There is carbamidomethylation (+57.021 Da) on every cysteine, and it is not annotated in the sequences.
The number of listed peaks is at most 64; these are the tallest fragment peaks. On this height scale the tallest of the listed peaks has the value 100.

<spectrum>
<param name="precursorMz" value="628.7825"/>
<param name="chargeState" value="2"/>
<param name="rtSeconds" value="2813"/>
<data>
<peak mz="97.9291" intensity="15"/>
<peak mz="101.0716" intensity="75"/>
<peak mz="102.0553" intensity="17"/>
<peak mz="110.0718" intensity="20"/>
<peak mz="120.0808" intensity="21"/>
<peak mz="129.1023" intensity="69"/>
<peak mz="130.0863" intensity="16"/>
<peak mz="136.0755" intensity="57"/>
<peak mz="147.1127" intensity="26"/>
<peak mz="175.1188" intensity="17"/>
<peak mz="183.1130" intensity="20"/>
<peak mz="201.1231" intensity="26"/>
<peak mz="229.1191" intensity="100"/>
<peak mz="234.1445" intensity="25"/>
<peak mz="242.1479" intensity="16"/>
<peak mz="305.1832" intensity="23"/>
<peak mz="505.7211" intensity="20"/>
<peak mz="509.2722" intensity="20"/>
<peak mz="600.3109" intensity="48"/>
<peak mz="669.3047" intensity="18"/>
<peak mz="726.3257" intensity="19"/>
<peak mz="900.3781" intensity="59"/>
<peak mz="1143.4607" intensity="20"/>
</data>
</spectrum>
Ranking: {"LDQSSGCGFASK": "99%"}
Elemental formula: C51H81N15O20S | Monoisotopic mass: 1255.5503 Da | Cleavages seen: 9 of 11 | Precursor neutral mass: 1255.550 Da | Order not shown by the fragments: G8-F9
What each peak is:
ion	m/z
y1	147.1127
y2	234.1445
y3	305.1832
y5	509.2722
y6	669.3047
y7	726.3257
y9	900.3781
y11	1143.4607
b2	229.1191
y1-H2O	129.1023
y1-NH3	130.0863
y10-H2O++	505.7211
a2	201.1231
imm Q	101.0716
imm F	120.0808

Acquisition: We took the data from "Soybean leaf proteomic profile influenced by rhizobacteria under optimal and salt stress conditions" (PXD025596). The sample derives from Glycine max. Experimental condition: material: leaf; setting: growth chamber, vermiculite; time: 28 days after planting. The peptides result from digestion with trypsin. MS instrument: Q Exactive HF.